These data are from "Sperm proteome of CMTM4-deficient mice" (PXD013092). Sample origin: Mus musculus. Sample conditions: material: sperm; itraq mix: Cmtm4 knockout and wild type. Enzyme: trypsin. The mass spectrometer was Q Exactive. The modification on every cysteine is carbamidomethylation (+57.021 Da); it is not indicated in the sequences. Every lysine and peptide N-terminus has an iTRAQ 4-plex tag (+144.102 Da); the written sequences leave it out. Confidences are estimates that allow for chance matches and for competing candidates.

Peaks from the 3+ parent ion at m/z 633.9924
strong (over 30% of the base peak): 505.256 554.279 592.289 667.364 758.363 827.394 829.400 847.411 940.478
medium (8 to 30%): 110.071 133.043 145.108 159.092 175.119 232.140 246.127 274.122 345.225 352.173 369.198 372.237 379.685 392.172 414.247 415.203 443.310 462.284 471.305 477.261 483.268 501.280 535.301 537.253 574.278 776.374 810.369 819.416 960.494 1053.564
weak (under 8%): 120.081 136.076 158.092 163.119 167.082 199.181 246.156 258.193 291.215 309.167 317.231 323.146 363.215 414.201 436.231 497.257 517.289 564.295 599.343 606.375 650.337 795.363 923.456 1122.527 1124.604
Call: SICSPSALICLGQHGR - very strong
Elemental formula: C76[13C]3H134N25[15N]O24S2 | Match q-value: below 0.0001 | From protein: Adam6 protein (Adam6a, Q32NZ3) | Species: Mus musculus | Measured neutral mass: 1898.955 Da | Order not shown by the fragments: P5-S6, H14-G15
Fragment ions:
imm(H) 110.07
imm(C(cam)) 133.04
tag ion 145.11
y1-NH3+ 158.09
y1+ 175.12
b1+ 232.14
internal IC-CO 246.13
internal IC 274.12
a2+ 317.23
internal GQH 323.15
b2+ 345.23
y3-NH3+ 352.17
y3+ 369.20
y7++ 414.20
internal LGQH 436.23
a3+ 477.26
y4+ 497.26
b3+ 505.26
y5-NH3+ 537.25
y5+ 554.28
a4+ 564.30
b4-H2O+ 574.28
b4+ 592.29
y6-NH3+ 650.34
y6+ 667.36
b6-H2O+ 758.36
b6+ 776.37
y7-NH3+ 810.37
a7+ 819.42
y7+ 827.39
b7-H2O+ 829.40
b7+ 847.41
y8-NH3+ 923.46
y8+ 940.48
b8+ 960.49
y9+ 1053.56
y10+ 1124.60